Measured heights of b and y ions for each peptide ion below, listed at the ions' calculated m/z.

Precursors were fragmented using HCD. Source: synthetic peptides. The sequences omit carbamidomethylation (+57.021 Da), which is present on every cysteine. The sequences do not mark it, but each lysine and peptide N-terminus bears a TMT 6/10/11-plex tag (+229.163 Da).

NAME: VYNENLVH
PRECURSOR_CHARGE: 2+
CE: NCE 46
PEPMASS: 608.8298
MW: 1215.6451
m/z (Th), Relative intensity, Ion
156.0768, 1.00, y1
255.1452, 0.06, y2
329.2386, 0.55, b1
492.3019, 0.28, b2
606.3448, 0.34, b3
735.3875, 0.35, b4
849.4304, 0.21, b5
END

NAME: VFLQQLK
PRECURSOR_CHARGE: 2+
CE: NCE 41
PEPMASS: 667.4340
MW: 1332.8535
m/z (Th), Relative intensity, Ion
329.2386, 1.00, b1
376.2757, 0.65, y1
476.3070, 0.86, b2
489.3598, 0.40, y2
589.3911, 0.43, b3
617.4184, 0.32, y3
717.4497, 0.40, b4
745.4769, 0.24, y4
845.5082, 0.30, b5
858.5610, 0.18, y5
958.5923, 0.07, b6
1005.6295, 0.26, y6
END

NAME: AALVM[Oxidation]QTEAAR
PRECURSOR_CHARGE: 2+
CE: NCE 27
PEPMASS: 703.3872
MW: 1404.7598
m/z (Th), Relative intensity, Ion
175.1190, 0.87, y1
246.1561, 0.08, y2
301.2073, 1.00, b1
317.1932, 0.77, y3
372.2444, 0.80, b2
446.2358, 0.11, y4
485.3285, 0.78, b3
547.2834, 0.10, y5
584.3969, 0.69, b4
675.3420, 0.20, y6
731.4323, 0.13, b5
822.3774, 0.11, y7
859.4909, 0.09, b6
921.4459, 0.12, y8
960.5386, 0.05, b7
1034.5299, 0.10, y9
1089.5812, 0.14, b8
1105.5670, 0.12, y10
1231.6554, 0.08, b10
END

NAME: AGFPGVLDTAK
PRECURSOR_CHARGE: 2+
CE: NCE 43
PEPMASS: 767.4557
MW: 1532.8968
m/z (Th), Relative intensity, Ion
301.2073, 0.45, b1
358.2288, 1.00, b2
376.2757, 0.42, y1
447.3128, 0.25, y2
505.2972, 0.66, b3
548.3605, 0.51, y3
602.3500, 0.03, b4
659.3714, 0.25, b5
663.3875, 0.19, y4
758.4398, 0.15, b6
776.4716, 0.14, y5
871.5239, 0.04, b7
932.5614, 0.05, y7
986.5508, 0.12, b8
1029.6141, 0.18, y8
1087.5985, 0.03, b9
1176.6826, 0.01, y9
1233.7041, 0.02, y10
END

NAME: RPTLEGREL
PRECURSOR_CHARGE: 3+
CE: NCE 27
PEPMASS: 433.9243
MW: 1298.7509
m/z (Th), Relative intensity, Ion
132.1019, 0.37, y1
193.6393, 0.51, b1^2+
261.1445, 0.06, y2
292.6895, 0.09, b3^2+
349.2315, 0.12, b4^2+
386.2713, 0.18, b1
413.7528, 0.57, b5^2+
442.2636, 0.24, b6^2+
457.7507, 0.15, y8^2+
474.2671, 0.95, y4
603.3097, 1.00, y5
716.3937, 0.34, y6
817.4414, 0.06, y7
914.4942, 0.10, y8
END